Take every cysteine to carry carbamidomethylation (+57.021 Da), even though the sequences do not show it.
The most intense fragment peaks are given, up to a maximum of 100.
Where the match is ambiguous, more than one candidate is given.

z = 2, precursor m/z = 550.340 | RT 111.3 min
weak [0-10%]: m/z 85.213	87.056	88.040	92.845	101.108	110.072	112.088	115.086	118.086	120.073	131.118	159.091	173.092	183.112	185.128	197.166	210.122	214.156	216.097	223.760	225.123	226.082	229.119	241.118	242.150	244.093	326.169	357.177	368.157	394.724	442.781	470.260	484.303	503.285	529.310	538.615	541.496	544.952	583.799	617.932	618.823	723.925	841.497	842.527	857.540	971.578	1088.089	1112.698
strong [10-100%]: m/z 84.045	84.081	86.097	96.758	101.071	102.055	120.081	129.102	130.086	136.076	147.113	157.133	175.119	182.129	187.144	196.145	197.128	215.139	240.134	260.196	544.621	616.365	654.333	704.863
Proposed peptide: KELIINEIK
Chance of being right: 99%
Not ruled out: none in contention
Formula: C50H90N12O15
Theoretical neutral mass: 1098.6649 Da
Bond coverage: 6 of 8
Measured neutral mass: 1098.665 Da
Assignments:
86.097: immonium L/I
84.081: immonium K-NH3
129.102: y1-H2O
147.113: y1
260.196: y2
130.086: y1-NH3
84.045: immonium E-H2O
102.055: immonium E
616.365: y5
240.134: b2-H2O
357.177: internal INE
470.260: internal IINE
87.056: immonium N
971.578: y8
842.527: y7
101.108: a1
503.285: y4
241.118: b2-NH3

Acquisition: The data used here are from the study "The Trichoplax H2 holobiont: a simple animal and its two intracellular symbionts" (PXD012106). Biological source: Trichoplax sp. H2. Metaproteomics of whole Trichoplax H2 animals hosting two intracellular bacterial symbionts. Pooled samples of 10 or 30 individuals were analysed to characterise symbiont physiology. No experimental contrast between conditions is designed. Conditions of this sample: material: whole animals. Proteins were proteolysed with trypsin. Measured on Q Exactive (HCD).